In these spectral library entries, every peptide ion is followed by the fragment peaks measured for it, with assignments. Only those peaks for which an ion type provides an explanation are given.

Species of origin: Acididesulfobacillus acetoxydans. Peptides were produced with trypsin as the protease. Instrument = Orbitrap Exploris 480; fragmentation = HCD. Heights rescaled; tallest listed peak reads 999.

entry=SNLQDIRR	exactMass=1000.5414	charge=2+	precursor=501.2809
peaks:
112.09 | 209 "Imm-R-NH3"
158.09 | 48 "y1-NH3"
174.09 | 51 "a2"
175.12 | 827 "y1"
185.06 | 97 "b2-NH3"
202.08 | 999 "b2"
287.17 | 43 "a3"
298.14 | 58 "b3-NH3"
314.20 | 89 "y2-NH3"
315.17 | 260 "b3"
344.20 | 102 "y5++"
357.18 | 66 "internal-LQD"
392.23 | 69 "y6-NH3++"
400.74 | 303 "y6++"
427.28 | 124 "y3-NH3"
444.31 | 373 "y3"
492.27 | 281 "precursor-H2O++"
492.77 | 547 "precursor-NH3++"
541.23 | 54 "b5-NH3"
542.31 | 360 "y4-NH3"
558.26 | 129 "b5"
559.33 | 151 "y4"
669.38 | 86 "y5-H2O"
670.37 | 549 "y5-NH3"
687.39 | 131 "y5"
783.45 | 359 "y6-NH3"
827.44 | 280 "b7"
Assignment confidence: 99%

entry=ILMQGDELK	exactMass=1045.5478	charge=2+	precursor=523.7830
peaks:
101.11 | 34 "Imm-K"
102.06 | 42 "Imm-E"
104.05 | 119 "Imm-M"
129.10 | 495 "y1-H2O"
130.09 | 76 "y1-NH3"
147.11 | 159 "y1"
199.18 | 577 "a2"
227.18 | 329 "b2"
260.20 | 85 "y2"
389.24 | 47 "y3"
410.70 | 70 "y7++"
432.16 | 47 "internal-MQGD"
561.29 | 246 "y5"
671.34 | 48 "y6-H2O"
672.32 | 138 "y6-NH3"
689.35 | 200 "y6"
820.39 | 999 "y7"
916.45 | 40 "y8-NH3"
933.48 | 288 "y8"
Assignment confidence: 99%